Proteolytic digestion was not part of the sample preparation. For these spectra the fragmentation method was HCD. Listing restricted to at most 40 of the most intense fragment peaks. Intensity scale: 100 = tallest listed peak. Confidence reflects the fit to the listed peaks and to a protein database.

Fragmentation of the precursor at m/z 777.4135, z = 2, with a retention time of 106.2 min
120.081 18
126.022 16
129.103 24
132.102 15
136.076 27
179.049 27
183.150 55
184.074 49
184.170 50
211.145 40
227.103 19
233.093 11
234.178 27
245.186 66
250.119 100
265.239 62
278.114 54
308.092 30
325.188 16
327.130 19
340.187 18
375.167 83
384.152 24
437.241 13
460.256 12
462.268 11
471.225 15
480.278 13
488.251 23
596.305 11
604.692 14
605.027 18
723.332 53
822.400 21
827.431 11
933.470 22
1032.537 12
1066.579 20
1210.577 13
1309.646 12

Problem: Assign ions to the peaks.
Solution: {"250.119": "a2", "375.167": "b3", "245.186": "y2", "278.114": "b2", "136.076": "Imm-Y", "384.152": "internal GPND", "488.251": "b4", "1066.579": "y10", "327.130": "internal PND", "340.187": "internal IPE", "132.102": "y1", "471.225": "b4-NH3", "437.241": "internal PIPE", "1210.577": "b11", "460.256": "a4", "1309.646": "b12", "827.431": "b7"}

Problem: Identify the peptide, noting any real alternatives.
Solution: NYPIPELGPNDVLL
Match probability: 0.99

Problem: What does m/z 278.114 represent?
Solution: For m/z 278.114, the assignment is b2: the first 2 residues (NY), charge 1+.

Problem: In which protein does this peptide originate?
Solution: Sorbitol dehydrogenase (Sord, Q64442), residues 24 to 37.